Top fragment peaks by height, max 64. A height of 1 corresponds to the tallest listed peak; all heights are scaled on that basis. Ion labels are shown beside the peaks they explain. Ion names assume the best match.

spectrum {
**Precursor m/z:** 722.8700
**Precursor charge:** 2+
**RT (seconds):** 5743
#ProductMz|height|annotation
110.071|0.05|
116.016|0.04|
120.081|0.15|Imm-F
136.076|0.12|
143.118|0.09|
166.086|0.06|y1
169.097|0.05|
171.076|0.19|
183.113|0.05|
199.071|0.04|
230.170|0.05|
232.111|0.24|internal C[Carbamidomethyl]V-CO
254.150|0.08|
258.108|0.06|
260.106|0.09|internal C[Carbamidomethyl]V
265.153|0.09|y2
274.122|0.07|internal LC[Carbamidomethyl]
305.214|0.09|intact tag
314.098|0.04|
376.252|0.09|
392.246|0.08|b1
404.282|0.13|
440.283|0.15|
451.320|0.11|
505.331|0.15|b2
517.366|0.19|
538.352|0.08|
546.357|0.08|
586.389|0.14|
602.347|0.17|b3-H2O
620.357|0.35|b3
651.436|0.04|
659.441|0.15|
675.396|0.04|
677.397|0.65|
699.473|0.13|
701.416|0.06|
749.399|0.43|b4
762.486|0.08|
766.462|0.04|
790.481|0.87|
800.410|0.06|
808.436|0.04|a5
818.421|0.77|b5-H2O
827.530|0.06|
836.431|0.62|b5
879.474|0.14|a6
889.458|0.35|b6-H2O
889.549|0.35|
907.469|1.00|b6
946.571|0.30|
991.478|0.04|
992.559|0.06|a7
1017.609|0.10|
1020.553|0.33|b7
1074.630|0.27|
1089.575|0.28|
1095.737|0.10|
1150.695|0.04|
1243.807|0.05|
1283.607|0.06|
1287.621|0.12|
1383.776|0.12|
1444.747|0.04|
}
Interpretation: [TMTpro]-SLDESALC[Carbamidomethyl]VF (0.99)
Mods: a TMTpro tag on the N-terminus and carbamidomethylation on C8
Molecular formula: C57[13C]7H102N12[15N]2O21S
Precursor error: +1.0 ppm
Explained intensity: 47%
Bonds covered: 9 of 9
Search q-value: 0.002
Source protein: Plexin-A4 (Plxna4, D3ZES7)
Organism: Rattus norvegicus

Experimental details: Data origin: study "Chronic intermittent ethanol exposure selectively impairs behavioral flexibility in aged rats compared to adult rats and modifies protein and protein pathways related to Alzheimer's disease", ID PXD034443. The sample material stems from Rattus norvegicus. The sample: material: hippocampus; time: aged (70 weeks old at start); tmt mix: ethanol gavage and water gavage rats; fraction: 20. Protease for the digest: trypsin. For these measurements the instrument was Q Exactive HF.